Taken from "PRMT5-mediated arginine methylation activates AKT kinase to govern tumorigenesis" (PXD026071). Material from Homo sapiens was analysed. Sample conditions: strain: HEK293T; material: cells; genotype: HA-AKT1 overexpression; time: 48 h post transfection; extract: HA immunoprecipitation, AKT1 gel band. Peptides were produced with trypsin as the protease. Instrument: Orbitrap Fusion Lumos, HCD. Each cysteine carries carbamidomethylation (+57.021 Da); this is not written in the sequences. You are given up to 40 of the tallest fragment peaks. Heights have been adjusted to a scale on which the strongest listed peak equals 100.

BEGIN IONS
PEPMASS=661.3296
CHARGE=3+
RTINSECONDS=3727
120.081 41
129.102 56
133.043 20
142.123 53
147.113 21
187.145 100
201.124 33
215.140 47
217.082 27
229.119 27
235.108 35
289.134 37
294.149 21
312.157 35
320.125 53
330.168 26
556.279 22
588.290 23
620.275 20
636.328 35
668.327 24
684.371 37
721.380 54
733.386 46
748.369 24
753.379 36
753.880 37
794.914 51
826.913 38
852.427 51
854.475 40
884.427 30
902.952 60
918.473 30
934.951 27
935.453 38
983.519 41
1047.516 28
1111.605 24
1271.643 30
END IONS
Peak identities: y1 +K = 147.113 | y2 +M[Oxidation] = 294.149 | y6 = 620.275 | y7 +K = 748.369 | y9 +GI = 918.473 | y10 +E = 1047.516 | y12++ +CK = 668.327 | y14++ +GL = 753.379 | y15++ +F = 826.913 | y16++ +D = 884.427 | y17++ +T = 934.951 | b2 +IT = 215.140 | b3 +D = 330.168 | y1-H2O = 129.102 | y7-CH4SO = 684.371 | y9-CH4SO = 854.475 | y10-CH4SO = 983.519 | y12-CH4SO = 1271.643 | y12-CH4SO++ = 636.328 | y14-CH4SO++ = 721.380 | y15-CH4SO++ = 794.914 | y16-CH4SO++ = 852.427 | y17-CH4SO++ = 902.952 | b3-H2O = 312.157 | a2 = 187.145 | DFG internal = 320.125 | imm(F) = 120.081 | imm(C(cam)) = 133.043 | y14++ 13C = 753.880 | y17++ 13C = 935.453
Candidates: {"ITDFGLCKEGIKD[Dehydrated]GATM[Oxidation]K": "70%", "ITDFGLCKEGIKDGAT[Dehydrated]M[Oxidation]K": "20%"}
Too few site-determining ions to place the modification firmly.
Protein: RAC-alpha serine/threonine-protein kinase (AKT1, P31749) | Protein positions: 290-307 | Observed mass: 1980.967 Da